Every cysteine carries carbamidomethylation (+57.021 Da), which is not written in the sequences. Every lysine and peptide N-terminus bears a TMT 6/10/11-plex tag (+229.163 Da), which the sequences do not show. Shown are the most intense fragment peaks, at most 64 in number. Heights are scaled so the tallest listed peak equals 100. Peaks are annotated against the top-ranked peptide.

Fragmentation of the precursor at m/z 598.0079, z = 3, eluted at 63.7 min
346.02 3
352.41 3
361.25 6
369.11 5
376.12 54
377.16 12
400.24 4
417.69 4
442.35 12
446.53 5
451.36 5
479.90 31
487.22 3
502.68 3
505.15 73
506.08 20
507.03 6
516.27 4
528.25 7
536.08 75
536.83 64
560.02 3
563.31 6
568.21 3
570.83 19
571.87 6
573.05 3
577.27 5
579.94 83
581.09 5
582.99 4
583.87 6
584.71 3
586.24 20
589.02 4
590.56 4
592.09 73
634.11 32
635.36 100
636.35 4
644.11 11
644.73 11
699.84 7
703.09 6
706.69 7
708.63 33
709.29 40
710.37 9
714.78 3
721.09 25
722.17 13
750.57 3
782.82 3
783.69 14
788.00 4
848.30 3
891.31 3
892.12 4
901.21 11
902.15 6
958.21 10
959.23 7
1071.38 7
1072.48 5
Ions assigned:
376.12: y1 +K
505.15: y2 +E
634.11: y3 +E
721.09: y4 +S
891.31: y6 +GL
502.68: y7++ +L
901.21: b6
958.21: b7 +G
479.90: b7++
1071.38: b8 +L
536.08: b8++
579.94: b9++ +S
644.11: b10++ +E
709.29: b11++ +E
442.35: b6-H2O++
570.83: b9-H2O++
635.36: b10-H2O++
592.09: p-H2O+++
377.16: y1 iso1
506.08: y2 iso1
722.17: y4 iso1
902.15: b6 iso1
959.23: b7 iso1
1072.48: b8 iso1
Best match: TDLQTLGLSEEK
Confidence: 99%
Elemental formula: C72[13C]8H136N16[15N]2O27
Theoretical neutral mass: 1791.0031 Da
Mass error: -0.7 ppm
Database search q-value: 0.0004
Observed mass: 1791.002 Da
Order taken from the database: T1-T5

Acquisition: Species of origin: Mus musculus. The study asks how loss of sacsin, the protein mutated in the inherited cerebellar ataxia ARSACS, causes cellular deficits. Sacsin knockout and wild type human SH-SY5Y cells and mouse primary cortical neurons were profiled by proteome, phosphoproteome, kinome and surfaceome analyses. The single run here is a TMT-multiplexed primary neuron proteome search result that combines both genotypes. Lysates acetone precipitated, reduced, alkylated, trypsin digested, TMT labelled and mixed, high pH reversed-phase fractionated into 24 concatenated fractions; nanoLC C18 on Orbitrap Fusion Lumos in SPS-MS3 mode. enzyme=trypsin. Fragmentation | CID. Expect fragment mass errors of up to 0.5 m/z.